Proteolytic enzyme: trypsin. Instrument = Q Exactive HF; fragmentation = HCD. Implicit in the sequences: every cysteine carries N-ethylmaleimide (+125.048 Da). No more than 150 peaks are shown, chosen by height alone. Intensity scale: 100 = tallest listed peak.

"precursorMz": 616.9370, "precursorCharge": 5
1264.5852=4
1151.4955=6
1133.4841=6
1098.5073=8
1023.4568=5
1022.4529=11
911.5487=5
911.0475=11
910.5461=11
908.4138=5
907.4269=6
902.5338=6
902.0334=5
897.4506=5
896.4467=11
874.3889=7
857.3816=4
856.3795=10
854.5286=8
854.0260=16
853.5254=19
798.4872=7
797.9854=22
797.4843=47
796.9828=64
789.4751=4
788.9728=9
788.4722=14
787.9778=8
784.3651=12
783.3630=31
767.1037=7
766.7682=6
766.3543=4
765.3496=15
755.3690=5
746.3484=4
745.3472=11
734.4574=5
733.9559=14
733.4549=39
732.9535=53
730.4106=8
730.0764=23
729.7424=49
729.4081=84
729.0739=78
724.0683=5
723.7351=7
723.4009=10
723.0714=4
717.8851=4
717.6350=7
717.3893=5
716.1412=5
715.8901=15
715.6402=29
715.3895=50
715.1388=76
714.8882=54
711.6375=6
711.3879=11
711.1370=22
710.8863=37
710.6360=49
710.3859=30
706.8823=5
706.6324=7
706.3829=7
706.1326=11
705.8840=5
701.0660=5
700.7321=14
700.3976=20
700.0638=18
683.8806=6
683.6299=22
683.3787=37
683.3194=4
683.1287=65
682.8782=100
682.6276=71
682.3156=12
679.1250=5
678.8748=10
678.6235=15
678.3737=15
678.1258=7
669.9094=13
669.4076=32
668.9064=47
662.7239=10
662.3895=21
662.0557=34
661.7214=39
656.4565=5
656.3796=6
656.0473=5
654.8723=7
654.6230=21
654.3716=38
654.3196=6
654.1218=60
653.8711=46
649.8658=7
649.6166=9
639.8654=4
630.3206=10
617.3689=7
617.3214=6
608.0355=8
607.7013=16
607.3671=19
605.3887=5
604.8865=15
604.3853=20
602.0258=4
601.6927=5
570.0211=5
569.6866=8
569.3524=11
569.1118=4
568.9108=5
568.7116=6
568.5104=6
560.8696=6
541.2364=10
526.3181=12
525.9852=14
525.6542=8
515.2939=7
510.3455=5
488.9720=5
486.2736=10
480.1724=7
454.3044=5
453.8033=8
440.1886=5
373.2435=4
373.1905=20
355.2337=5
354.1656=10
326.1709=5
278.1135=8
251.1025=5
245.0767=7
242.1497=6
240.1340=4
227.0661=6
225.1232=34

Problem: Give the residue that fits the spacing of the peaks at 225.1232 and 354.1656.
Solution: It works out to 129.0424, which fits glutamate (E) (residue mass 129.0426).

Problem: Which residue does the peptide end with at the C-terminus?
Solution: Residue: arginine (R).

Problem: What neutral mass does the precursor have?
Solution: In daltons, 3079.649, from (m/z − 1.00728) × 5.

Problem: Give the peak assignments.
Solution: [(656.4565, "y5"), (453.8033, "y7 2+ +HL"), (510.3455, "y8 2+ +L"), (560.8696, "y9 2+ +T"), (604.3853, "y10 2+ +S"), (668.9064, "y11 2+ +E"), (732.9535, "y12 2+ +K"), (488.9720, "y12 3+"), (796.9828, "y13 2+ +Q"), (853.5254, "y14 2+ +I"), (569.3524, "y14 3+"), (910.5461, "y15 2+ +N"), (607.3671, "y15 3+"), (661.7214, "y16 3+ +Y"), (700.0638, "y17 3+ +D"), (729.0739, "y18 3+ +S"), (766.7682, "y19 3+ +L"), (225.1232, "b2 +(-17.03)-QL"), (354.1656, "b3 +E"), (682.3156, "b6 +DGR"), (783.3630, "b7 +T"), (896.4467, "b8 +L"), (1098.5073, "b10 +SD"), (654.3196, "b17 3+"), (787.9778, "y13-H2O 2+"), (788.4722, "y13-NH3 2+"), (902.0334, "y15-NH3 2+"), (765.3496, "b7-H2O"), (326.1709, "a3"), (755.3690, "a7"), (227.0661, "ED-H2O internal"), (242.1497, "IQ internal"), (245.0767, "ED internal"), (278.1135, "YN internal"), (480.1724, "SDYN internal"), (454.3044, "y7 2+ M+1"), (569.6866, "y14 3+ M+1"), (570.0211, "y14 3+ M+2"), (604.8865, "y10 2+ M+1"), (605.3887, "y10 2+ M+2"), (607.7013, "y15 3+ M+1"), (608.0355, "y15 3+ M+2"), (662.0557, "y16 3+ M+1"), (662.3895, "y16 3+ M+2"), (662.7239, "y16 3+ M+3"), (669.4076, "y11 2+ M+1"), (669.9094, "y11 2+ M+2"), (700.3976, "y17 3+ M+1"), (700.7321, "y17 3+ M+2"), (701.0660, "y17 3+ M+3"), (729.4081, "y18 3+ M+1"), (729.7424, "y18 3+ M+2"), (730.0764, "y18 3+ M+3"), (733.4549, "y12 2+ M+1"), (733.9559, "y12 2+ M+2"), (734.4574, "y12 2+ M+3"), (766.3543, "b7-H2O M+1"), (767.1037, "y19 3+ M+1"), (784.3651, "b7 M+1"), (788.9728, "y13-NH3 2+ M+1"), (789.4751, "y13-NH3 2+ M+2"), (797.4843, "y13 2+ M+1"), (797.9854, "y13 2+ M+2"), (798.4872, "y13 2+ M+3"), (854.0260, "y14 2+ M+1"), (854.5286, "y14 2+ M+2"), (897.4506, "b8 M+1"), (902.5338, "y15-NH3 2+ M+1"), (911.0475, "y15 2+ M+1"), (911.5487, "y15 2+ M+2")]

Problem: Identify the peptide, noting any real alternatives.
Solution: (-17.03)-QLEDGRTLSDYNIQKESTLHLVLRLR [0.99]

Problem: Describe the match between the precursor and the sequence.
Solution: The calculated m/z equals 616.9356; accordingly, the error equals +2.3 ppm.

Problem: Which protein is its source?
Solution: Ubiquitin-ribosomal protein eL40 fusion protein (ubq-2, P49632), residues 49 to 74 (shared; other genes: 1).

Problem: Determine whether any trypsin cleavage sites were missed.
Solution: Yes: after R6, K15 and R24 (3 in all).